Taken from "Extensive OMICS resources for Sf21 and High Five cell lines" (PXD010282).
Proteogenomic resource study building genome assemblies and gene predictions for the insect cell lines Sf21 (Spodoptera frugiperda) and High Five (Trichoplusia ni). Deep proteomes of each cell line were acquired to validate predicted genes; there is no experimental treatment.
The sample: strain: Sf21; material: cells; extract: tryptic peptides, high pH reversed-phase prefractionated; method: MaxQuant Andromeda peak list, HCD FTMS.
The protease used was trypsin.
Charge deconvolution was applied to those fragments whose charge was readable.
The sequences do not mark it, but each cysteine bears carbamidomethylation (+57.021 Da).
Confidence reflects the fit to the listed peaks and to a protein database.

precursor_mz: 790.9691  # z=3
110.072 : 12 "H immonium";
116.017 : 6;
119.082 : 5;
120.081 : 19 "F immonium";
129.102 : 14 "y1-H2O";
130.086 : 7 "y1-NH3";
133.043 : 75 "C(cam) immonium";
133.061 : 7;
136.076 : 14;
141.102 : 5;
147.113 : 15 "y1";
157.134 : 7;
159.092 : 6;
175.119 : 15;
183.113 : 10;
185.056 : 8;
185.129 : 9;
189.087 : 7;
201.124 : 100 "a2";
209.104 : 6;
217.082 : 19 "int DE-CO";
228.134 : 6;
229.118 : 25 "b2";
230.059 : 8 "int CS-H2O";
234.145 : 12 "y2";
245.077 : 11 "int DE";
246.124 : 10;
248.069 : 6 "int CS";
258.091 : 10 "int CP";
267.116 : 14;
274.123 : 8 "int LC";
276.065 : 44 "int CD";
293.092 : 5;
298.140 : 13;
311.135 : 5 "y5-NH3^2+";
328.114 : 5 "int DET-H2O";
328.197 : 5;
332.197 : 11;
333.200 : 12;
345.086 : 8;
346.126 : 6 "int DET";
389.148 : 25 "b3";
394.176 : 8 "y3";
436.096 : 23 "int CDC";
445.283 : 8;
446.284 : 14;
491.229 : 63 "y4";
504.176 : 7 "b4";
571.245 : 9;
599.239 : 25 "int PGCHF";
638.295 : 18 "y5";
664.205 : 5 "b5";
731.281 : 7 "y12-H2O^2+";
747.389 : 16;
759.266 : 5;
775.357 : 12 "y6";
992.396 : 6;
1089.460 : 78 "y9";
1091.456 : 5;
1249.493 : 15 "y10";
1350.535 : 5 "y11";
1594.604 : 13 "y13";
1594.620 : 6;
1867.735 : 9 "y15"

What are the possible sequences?
DLCDCLDETCPGCHFPCSK (prob. 99%)

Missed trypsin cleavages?
The peptide contains none.